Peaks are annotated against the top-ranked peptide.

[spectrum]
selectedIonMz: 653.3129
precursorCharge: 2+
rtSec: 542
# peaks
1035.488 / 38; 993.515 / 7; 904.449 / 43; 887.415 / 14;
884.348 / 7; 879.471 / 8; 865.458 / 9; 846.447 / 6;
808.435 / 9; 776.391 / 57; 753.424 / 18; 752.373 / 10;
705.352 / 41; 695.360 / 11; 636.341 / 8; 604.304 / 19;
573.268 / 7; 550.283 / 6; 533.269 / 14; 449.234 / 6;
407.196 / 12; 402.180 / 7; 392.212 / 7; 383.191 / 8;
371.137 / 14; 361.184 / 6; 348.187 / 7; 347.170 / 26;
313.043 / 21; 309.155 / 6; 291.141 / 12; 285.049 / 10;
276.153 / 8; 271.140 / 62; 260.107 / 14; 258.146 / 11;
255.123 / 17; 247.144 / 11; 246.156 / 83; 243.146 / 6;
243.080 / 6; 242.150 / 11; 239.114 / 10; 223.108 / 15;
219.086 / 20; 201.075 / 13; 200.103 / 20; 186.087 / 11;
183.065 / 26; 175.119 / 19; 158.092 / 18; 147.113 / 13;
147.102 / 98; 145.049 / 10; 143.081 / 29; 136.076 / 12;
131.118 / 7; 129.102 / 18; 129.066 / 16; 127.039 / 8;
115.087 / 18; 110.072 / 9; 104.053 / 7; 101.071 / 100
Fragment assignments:
- y1 +R, 175.119
- y2 +A, 246.156
- y3 +D, 361.184
- y5 +TA, 533.269
- y6 +A, 604.304
- y7 +T, 705.352
- y8 +A, 776.391
- y9 +Q, 904.449
- y10 +M, 1035.488
- b2 +AA, 143.081
- b3 +Q, 271.140
- b4 +M, 402.180
- y1-NH3, 158.092
- y9-NH3, 887.415
- y11-H2O^2, 573.268
- a2, 115.087
- a3, 243.146
- internal-AQ, 200.103
- internal-QM, 260.107
- imm. Q, 101.071
- imm. M, 104.053
First choice: AAQMQATATADAR
Match confidence: very strong
PTMs: none
Elemental formula: C51H88N18O20S
Mass error: -2.3 ppm
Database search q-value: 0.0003
Protein: Cilia- and flagella-associated protein 100 (FAP100, A8I4E9)
Protein positions: 68-80
Peptide ends: one end was not made by the enzyme

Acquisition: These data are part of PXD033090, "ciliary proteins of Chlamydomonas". Taxon: Chlamydomonas reinhardtii. Sample conditions: strain: 21gr (CC-1690, mt+); genotype: wild type; material: cilia. Digest: trypsin. Instrument and fragmentation method: Q Exactive HF, HCD.